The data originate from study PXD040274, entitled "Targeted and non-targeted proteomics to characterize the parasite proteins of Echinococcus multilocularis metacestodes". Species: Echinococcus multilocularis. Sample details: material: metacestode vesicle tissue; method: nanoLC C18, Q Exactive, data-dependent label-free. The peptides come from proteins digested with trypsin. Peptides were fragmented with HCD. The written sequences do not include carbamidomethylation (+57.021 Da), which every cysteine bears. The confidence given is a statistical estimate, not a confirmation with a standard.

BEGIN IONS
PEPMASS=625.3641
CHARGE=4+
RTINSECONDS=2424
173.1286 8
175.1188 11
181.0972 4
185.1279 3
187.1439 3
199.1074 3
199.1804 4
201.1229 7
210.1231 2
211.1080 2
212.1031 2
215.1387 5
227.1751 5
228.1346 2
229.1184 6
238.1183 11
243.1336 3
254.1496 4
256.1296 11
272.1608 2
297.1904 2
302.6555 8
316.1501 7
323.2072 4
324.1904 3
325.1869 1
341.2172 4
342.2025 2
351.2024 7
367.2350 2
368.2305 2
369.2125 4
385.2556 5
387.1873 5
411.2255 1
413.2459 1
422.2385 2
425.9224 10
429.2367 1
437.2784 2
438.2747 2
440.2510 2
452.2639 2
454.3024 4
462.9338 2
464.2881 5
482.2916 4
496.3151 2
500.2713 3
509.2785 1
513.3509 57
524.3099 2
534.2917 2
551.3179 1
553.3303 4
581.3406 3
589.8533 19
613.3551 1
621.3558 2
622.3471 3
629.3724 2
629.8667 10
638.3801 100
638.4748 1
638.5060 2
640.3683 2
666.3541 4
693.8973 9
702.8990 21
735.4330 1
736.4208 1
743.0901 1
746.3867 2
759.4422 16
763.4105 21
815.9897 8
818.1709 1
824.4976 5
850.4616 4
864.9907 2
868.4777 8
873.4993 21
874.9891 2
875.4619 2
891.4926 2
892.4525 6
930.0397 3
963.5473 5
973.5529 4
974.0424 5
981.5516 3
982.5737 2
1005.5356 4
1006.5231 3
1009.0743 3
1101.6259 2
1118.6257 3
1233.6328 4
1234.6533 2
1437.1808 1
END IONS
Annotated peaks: 175.1188 y1 | 385.2556 y3 | 513.3509 y4 | 824.4976 y7 | 589.8533 y10++ | 638.3801 y11++ | 425.9224 y11+++ | 702.8990 y12++ | 759.4422 y13++ | 815.9897 y14++ | 873.4993 y15++ | 930.0397 y16++ | 973.5529 y17++ | 1009.0743 y18++ | 256.1296 b3 | 369.2125 b4 | 482.2916 b5 | 553.3303 b6 | 640.3683 b7 | 868.4777 b9 | 981.5516 b10 | 368.2305 y3-NH3 | 581.3406 y10-NH3++ | 629.3724 y11-H2O++ | 629.8667 y11-NH3++ | 693.8973 y12-H2O++ | 864.9907 y15-NH3++ | 238.1183 b3-H2O | 351.2024 b4-H2O | 464.2881 b5-H2O | 735.4330 b8-H2O | 850.4616 b9-H2O | 963.5473 b10-H2O | 228.1346 a3 | 341.2172 a4 | 454.3024 a5 | 173.1286 int. SI-CO | 181.0972 int. PT-H2O | 185.1279 int. LA | 187.1439 int. TL-CO | 199.1074 int. PT | 199.1804 int. LL-CO | 201.1229 int. SI | 215.1387 int. TL | 227.1751 int. LL | 229.1184 int. ID | 243.1336 int. IE | 254.1496 int. LAS-H2O | 272.1608 int. LAS | 316.1501 int. SID | 342.2025 int. IDL | 387.1873 int. ASID | 429.2367 int. SIDL | 440.2510 int. PVDK | 452.2639 int. PPTR | 496.3151 int. PTLLA | 666.3541 int. PTRPVD
Likeliest peptide: GPTLLASIDLIEPPTRPVDKPLR (99%)
PTMs: none; Molecular formula: C113H192N30O33; Theoretical neutral mass: 2497.4268 Da; Precursor mass error: +0.2 ppm; Matched intensity: 80%; Bonds covered: 15 of 22; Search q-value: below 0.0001